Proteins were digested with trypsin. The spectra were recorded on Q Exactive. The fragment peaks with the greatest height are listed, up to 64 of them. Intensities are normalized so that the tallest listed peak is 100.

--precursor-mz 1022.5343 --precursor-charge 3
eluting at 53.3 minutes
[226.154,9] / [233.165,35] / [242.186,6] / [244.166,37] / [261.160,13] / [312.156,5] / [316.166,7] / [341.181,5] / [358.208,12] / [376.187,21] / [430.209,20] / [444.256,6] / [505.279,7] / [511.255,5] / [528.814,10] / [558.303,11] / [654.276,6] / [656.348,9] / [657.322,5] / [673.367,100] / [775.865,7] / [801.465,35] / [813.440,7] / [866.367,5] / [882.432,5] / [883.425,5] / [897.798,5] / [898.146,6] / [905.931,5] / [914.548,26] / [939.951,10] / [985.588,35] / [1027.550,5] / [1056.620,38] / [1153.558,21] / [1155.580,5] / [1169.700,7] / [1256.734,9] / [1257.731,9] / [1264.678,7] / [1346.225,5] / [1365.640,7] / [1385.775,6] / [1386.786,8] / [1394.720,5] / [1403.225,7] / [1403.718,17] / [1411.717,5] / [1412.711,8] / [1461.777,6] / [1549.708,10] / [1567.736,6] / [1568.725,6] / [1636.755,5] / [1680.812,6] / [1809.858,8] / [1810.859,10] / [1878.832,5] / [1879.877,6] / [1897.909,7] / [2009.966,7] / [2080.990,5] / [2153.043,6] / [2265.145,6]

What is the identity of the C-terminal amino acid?
The residue is lysine (K).

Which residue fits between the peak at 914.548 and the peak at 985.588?
The residue matching the gap of 71.040 is alanine (A), residue mass 71.037.

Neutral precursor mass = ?
Subtract 1.00728 from the m/z and multiply the result by 3: 3064.581 Da.

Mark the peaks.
{"y2+ +PK": 244.166, "y3+ +N": 358.208, "y4+ +F": 505.279, "y6+ +PA": 673.367, "y7+ +K": 801.465, "y8+ +L": 914.548, "y9+ +A": 985.588, "y10+ +A": 1056.620, "y10++": 528.814, "y11+ +L": 1169.700, "y12+ +S": 1256.734, "y13+ +E": 1385.775, "y25++": 1403.225, "b2+ +LF": 261.160, "b3+ +D": 376.187, "b5+ +YD": 654.276, "b9+": 1153.558, "b11+ +PD": 1365.640, "b13+ +TT": 1567.736, "b14+ +L": 1680.812, "b15+ +E": 1809.858, "b17+ +SL": 2009.966, "b18+ +A": 2080.990, "b20+ +AL": 2265.145, "b25++": 1411.717, "y2-H2O+": 226.154, "y3-NH3+": 341.181, "y6-NH3+": 656.348, "y25-NH3++": 1394.720, "b7-H2O+": 866.367, "b13-H2O+": 1549.708, "b13-NH3++": 775.865, "b16-NH3+": 1879.877, "b16-H2O++": 939.951, "a2+": 233.165, "internal LK": 242.186, "internal PAF": 316.166, "internal PAFN": 430.209, "y12+ 13C": 1257.731, "y13+ 13C": 1386.786, "y25++ 13C": 1403.718, "b15+ 13C": 1810.859}

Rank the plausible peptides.
1. LFDYDETIRPDTTLESLAALKPAFNPK	99%

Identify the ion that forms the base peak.
It is y6+ at m/z 673.367: the last 6 residues (PAFNPK), charge 1+.

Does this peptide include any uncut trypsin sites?
Zero.

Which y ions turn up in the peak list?
y2, y3, y4, y6, y7, y8, y9, y10, y11, y12, y13 and y25.